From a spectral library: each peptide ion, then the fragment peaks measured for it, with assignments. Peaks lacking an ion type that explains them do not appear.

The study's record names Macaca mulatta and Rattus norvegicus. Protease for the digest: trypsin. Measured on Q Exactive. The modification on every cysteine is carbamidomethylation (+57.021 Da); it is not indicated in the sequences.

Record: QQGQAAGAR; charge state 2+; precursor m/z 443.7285
84.044 35 imm Q-NH3
101.070 24 a1
112.086 12 imm R-NH3
129.065 32 internal AG
158.091 4 y1-NH3
175.117 33 y1
186.085 15 internal QG
239.111 25 b2-H2O
240.095 58 b2-NH3
257.121 4 b2
286.149 7 a3
296.132 4 b3-H2O
297.116 17 b3-NH3
303.174 45 y3
314.142 19 b3
374.210 63 y4
385.177 12 internal QGQA
425.174 7 b4-NH3
434.718 100 parent-H2O^2
496.207 7 b5-NH3
573.302 5 y6
613.298 11 y7-NH3
623.279 4 b7-H2O
630.325 89 y7
Certainty: 0.99

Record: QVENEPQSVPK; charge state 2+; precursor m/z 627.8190
101.071 17 a1
102.055 19 imm E
129.102 21 y1-H2O
130.086 6 y1-NH3
147.113 19 y1
200.139 45 a2
210.123 9 b2-H2O
211.107 14 b2-NH3
226.153 14 y2-H2O
228.134 11 b2
244.165 100 y2
295.139 12 internal PQS-H2O
313.150 8 internal PQS
339.165 6 b3-H2O
412.220 16 internal PQSV
430.263 8 y4
454.190 6 b4-NH3
582.248 19 b5-H2O
583.234 16 b5-NH3
618.810 17 parent-H2O^2
655.376 52 y6
784.415 6 y7
894.389 10 b8-H2O
898.466 9 y8
993.468 9 b9-H2O
1027.501 20 y9
Certainty: 0.99